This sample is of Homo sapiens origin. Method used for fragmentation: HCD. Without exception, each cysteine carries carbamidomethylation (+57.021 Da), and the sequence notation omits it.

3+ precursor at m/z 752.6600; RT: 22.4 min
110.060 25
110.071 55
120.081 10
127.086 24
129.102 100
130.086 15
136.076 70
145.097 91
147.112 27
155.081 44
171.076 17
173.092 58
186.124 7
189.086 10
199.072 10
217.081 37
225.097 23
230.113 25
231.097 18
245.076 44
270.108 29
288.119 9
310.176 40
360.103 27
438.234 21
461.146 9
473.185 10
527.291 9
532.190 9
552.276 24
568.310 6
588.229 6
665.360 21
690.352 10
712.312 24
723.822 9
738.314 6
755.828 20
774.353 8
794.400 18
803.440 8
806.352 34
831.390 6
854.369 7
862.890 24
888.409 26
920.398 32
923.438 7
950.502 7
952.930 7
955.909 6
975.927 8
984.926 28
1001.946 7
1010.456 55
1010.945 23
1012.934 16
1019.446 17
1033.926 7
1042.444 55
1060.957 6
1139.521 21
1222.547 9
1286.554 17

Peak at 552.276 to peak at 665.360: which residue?
The gap amounts to 113.084; the matching residue is leucine or isoleucine (L/I) at residue mass 113.084.

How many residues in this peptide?
Residues: 20.

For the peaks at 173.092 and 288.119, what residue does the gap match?
Peak-to-peak difference 115.027; matches aspartate (D), residue mass 115.027.

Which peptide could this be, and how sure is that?
ATDEDITSHM[Oxidation]ESEELNGAYK
Probability correct: 99%
Also possible: none close

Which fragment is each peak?
147.112 = y1, 310.176 = y2, 438.234 = y4, 552.276 = y5, 665.360 = y6, 794.400 = y7, 923.438 = y8, 1139.521 = y10, 1286.554 = y11, 712.312 = y12++, 755.828 = y13++, 806.352 = y14++, 862.890 = y15++, 920.398 = y16++, 984.926 = y17++, 1042.444 = y18++, 173.092 = b2, 288.119 = b3, 532.190 = b5, 129.102 = y1-H2O, 130.086 = y1-NH3, 723.822 = y13-CH4SO++, 774.353 = y14-CH4SO++, 854.369 = y15-NH3++, 888.409 = y16-CH4SO++, 952.930 = y17-CH4SO++, 975.927 = y17-H2O++, 1033.926 = y18-NH3++, 155.081 = b2-H2O, 270.108 = b3-H2O, 145.097 = a2, 171.076 = int. TS-H2O, 189.086 = int. TS, 199.072 = int. TD-H2O, 217.081 = int. TD, 225.097 = int. SH, 245.076 = int. DE, 360.103 = int. DED, 473.185 = int. DEDI, 110.071 = imm(H), 136.076 = imm(Y)

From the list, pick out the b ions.
b2, b3 and b5.